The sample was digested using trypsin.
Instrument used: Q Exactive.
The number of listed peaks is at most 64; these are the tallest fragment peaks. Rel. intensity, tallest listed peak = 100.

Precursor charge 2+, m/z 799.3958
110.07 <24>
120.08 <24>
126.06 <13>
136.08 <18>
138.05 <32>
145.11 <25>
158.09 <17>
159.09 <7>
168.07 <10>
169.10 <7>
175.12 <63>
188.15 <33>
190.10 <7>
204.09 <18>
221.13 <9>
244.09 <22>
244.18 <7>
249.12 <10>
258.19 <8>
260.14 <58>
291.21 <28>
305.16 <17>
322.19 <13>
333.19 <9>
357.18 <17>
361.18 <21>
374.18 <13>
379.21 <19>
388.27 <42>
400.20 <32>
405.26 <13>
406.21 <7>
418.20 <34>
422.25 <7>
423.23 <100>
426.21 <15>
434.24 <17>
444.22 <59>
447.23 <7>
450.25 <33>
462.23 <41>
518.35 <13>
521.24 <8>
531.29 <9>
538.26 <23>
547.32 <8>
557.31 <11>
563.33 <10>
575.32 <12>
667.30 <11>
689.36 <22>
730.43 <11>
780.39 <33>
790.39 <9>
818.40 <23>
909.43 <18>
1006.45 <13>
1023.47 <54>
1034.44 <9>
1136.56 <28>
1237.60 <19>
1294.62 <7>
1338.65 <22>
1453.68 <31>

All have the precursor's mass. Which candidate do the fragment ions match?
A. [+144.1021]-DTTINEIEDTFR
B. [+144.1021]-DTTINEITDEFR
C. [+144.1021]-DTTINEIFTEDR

It's A: [+144.1021]-DTTINEIEDTFR. b and y ions matched to peaks: 17 for A, 15 for B and 14 for C.

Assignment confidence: very high, 99%
Peaks accounted for:
mz,ion
120.08,imm F
145.11,whole tag
158.09,y1-NH3+
175.12,y1+
221.13,internal TF-CO
244.09,internal NE
249.12,internal TF
260.14,b1+
305.16,y2-NH3+
322.19,y2+
333.19,a2+
357.18,internal INE
361.18,b2+
406.21,y3-NH3+
423.23,y3+
434.24,a3+
444.22,b3-H2O+
462.23,b3+
521.24,y4-NH3+
538.26,y4+
547.32,a4+
557.31,b4-H2O+
575.32,b4+
667.30,y5+
689.36,b5+
780.39,y6+
790.39,prec-H2O++
818.40,b6+
909.43,y7+
1006.45,y8-NH3+
1023.47,y8+
1136.56,y9+
1237.60,y10+
1338.65,y11+